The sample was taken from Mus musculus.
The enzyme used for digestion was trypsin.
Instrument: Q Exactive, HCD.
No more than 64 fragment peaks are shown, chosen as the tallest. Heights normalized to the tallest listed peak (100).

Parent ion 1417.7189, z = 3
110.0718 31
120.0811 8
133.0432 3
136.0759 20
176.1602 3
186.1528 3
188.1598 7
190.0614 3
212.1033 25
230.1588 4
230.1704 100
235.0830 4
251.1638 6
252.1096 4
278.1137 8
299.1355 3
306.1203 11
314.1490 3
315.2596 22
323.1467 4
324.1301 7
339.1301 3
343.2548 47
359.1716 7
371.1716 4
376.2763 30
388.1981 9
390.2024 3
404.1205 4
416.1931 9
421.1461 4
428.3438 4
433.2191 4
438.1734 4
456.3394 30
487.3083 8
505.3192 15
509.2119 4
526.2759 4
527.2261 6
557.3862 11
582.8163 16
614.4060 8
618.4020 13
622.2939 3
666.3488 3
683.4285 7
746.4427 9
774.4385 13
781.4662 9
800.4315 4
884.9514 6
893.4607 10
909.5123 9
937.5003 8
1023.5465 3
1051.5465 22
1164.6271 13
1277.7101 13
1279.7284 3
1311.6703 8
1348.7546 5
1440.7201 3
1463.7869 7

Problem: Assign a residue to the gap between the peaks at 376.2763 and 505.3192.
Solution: Between the peaks lies a gap of 129.0429, matching glutamate (E), for which the residue mass is 129.0426.

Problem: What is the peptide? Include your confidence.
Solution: [TMT6plex]-LITGC[Carbamidomethyl]YNILANHADPNSGLDESILEEC[Carbamidomethyl]LQYLEK[TMT6plex]
Probability correct: 99%
Other contenders: -

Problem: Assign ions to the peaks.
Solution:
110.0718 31 imm(H)
120.0811 8 ?
133.0432 3 imm(C(cam))
136.0759 20 imm(Y)
176.1602 3 ?
186.1528 3 ?
188.1598 7 ?
190.0614 3 ?
212.1033 25 int(PN)
230.1588 4 ?
230.1704 100 whole tag
235.0830 4 ?
251.1638 6 ?
252.1096 4 int(NH)
278.1137 8 int(YN)
299.1355 3 int(PNS)
306.1203 11 ?
314.1490 3 ?
315.2596 22 a1
323.1467 4 int(ANH)
324.1301 7 int(HAD)
339.1301 3 ?
343.2548 47 b1
359.1716 7 ?
371.1716 4 ?
376.2763 30 y1
388.1981 9 ?
390.2024 3 ?
404.1205 4 ?
416.1931 9 ?
421.1461 4 ?
428.3438 4 a2
433.2191 4 ?
438.1734 4 int(NHAD)
456.3394 30 b2
487.3083 8 y2-18
505.3192 15 y2
509.2119 4 ?
526.2759 4 ?
527.2261 6 ?
557.3862 11 b3
582.8163 16 y7-18^2
614.4060 8 b4
618.4020 13 y3
622.2939 3 ?
666.3488 3 ?
683.4285 7 ?
746.4427 9 a5
774.4385 13 b5
781.4662 9 y4
800.4315 4 b12^2
884.9514 6 b14-17^2
893.4607 10 b14^2
909.5123 9 a6
937.5003 8 b6
1023.5465 3 a7
1051.5465 22 b7
1164.6271 13 b8
1277.7101 13 b9
1279.7284 3 ?
1311.6703 8 y8
1348.7546 5 b10
1440.7201 3 y9
1463.7869 7 ?

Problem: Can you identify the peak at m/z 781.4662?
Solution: The m/z 781.4662 peak is y4, meaning the last 4 residues (YLEK), charge 1+.

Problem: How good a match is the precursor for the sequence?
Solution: The expected m/z is 1417.7166, making the error +1.6 ppm.